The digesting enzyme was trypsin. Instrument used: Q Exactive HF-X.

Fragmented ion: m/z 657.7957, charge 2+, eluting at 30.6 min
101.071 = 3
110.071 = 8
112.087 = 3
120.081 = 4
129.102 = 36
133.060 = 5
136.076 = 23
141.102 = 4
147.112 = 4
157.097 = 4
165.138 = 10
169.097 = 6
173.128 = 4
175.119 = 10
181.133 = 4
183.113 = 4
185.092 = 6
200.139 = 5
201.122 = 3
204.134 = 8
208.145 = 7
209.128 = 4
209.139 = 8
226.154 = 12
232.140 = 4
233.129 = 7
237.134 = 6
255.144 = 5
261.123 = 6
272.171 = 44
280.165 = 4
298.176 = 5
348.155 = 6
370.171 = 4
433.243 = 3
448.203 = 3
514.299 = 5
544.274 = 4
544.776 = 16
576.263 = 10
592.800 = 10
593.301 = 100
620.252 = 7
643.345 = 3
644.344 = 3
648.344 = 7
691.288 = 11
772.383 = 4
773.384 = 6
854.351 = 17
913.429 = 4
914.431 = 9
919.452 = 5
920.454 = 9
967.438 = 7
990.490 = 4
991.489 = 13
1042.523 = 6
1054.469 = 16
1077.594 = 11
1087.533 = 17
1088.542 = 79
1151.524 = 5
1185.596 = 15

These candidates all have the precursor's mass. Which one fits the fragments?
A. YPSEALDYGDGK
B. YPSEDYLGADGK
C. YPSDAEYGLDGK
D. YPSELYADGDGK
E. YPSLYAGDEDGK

YPSLYAGDEDGK (E). Matches (b and y ions) = 8 for A, 8 for B, 8 for C, 8 for D and 12 for E.

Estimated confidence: firm, 99%
Interpreted peaks:
mz,ion
147.112,y1
204.134,y2
448.203,y4
620.252,y6
691.288,y7
854.351,y8
967.438,y9
1054.469,y10
1151.524,y11
576.263,y11^2+
261.123,b2
348.155,b3
129.102,y1-H2O
233.129,a2
136.076,Y immonium
Probable co-eluting peptide: KPPAFEELEPR/2 at m/z 656.85, with y1 175.119, b2 226.154, y2 272.171, y4 514.299, y6 772.383, y7 919.452, y8 990.490, y9 1087.533